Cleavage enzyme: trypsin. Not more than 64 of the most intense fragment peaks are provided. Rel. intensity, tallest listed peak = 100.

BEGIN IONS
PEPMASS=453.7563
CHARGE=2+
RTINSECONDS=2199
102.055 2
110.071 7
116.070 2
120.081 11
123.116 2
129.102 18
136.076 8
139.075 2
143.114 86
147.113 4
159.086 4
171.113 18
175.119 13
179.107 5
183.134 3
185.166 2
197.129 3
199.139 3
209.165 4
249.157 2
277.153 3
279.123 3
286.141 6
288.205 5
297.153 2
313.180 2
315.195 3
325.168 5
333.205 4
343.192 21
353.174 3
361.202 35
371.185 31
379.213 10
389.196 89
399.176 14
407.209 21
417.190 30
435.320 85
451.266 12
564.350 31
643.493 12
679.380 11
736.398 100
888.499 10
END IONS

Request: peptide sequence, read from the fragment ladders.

The precursor ion at m/z 453.7563 carries charge 2+, so its neutral mass is 905.498 Da.

Reading the y ions from the C-terminus, with water plus a proton (19.018) as the start:
y1 175.119: +156.101 = R
y2 288.205: +113.086 = L/I
y3 451.266: +163.061 = Y
y4 564.350: +113.084 = L/I
y5 679.380: +115.030 = D
y6 736.398: +57.018 = G
Taking the last y ion from MH+ leaves 170.11 = a mass that would fit A + V, or G + L/I

Sequence with mass gaps: [170.11 Da]GDLYLR. Mass does not tell L from I, so L stands for either.

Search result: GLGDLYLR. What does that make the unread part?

170.11: GL, 170.106 by calculation
Peptide mass: 905.497 Da (calculated).

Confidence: 0.99
Assignments:
175.119: y1
288.205: y2
451.266: y3
564.350: y4
679.380: y5
736.398: y6
171.113: b2
286.141: LGD internal
136.076: imm Y